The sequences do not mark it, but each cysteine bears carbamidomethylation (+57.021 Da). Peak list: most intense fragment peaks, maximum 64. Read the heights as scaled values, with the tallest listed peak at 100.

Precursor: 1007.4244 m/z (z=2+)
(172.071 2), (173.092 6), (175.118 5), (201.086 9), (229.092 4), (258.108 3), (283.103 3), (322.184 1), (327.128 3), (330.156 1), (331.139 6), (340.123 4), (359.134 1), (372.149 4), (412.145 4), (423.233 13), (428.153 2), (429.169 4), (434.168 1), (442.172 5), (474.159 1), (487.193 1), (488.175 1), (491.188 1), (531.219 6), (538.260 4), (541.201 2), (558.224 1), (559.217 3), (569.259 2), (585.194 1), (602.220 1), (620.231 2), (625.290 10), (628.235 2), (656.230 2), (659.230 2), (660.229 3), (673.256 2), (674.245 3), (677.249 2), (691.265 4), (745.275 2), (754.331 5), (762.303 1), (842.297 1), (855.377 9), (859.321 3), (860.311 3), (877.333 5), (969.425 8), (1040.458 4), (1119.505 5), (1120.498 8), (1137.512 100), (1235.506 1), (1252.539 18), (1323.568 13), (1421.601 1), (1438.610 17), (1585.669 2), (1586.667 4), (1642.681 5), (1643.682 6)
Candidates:
* AEGNGFDADPANTESDTFR, 0.99
Calculated monoisotopic mass: 2012.8348 Da; Mass error: -0.3 ppm; Intensity explained: 84%; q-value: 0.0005; Precursor neutral mass: 2012.834 Da
Peaks accounted for: 172.071 int GN | 173.092 a2 | 175.118 y1 | 201.086 b2 | 229.092 int GNG | 258.108 b3 | 322.184 y2 | 372.149 b4 | 412.145 b5-17 | 423.233 y3 | 429.169 b5 | 434.168 int NGFD | 538.260 y4 | 558.224 b6-18 | 559.217 b6-17 | 569.259 y10^2 | 625.290 y5 | 673.256 b7-18 | 674.245 b7-17 | 691.265 b7 | 745.275 b8-17 | 754.331 y6 | 762.303 b8 | 855.377 y7 | 859.321 b9-18 | 860.311 b9-17 | 877.333 b9 | 969.425 y8 | 1040.458 y9 | 1119.505 y10-18 | 1120.498 y10-17 | 1137.512 y10 | 1235.506 y11-17 | 1252.539 y11 | 1323.568 y12 | 1438.610 y13 | 1585.669 y14 | 1642.681 y15 | 1643.682 y15 13C

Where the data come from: Proteolysis: trypsin. Spectra from Q Exactive, fragmentation method HCD.